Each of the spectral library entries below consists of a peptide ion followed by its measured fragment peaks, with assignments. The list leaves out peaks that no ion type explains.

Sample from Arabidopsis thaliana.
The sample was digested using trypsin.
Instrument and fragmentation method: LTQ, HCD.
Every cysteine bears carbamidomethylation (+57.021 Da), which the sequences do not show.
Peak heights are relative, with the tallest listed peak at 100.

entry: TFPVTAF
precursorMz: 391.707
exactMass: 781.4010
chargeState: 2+
mz_array: [120.081,166.086,221.128,237.122,249.123,280.165,298.175,346.175,369.212,427.236,528.282]
intensity_array: [100,69,34,8,8,26,14,2,6,3,2]
ion: ["imm(F)","y1","a2","y2","b2","PVT-H2O internal","PVT internal","b3","PVTA internal","b4-H2O","b5-H2O"]
Certainty: 90%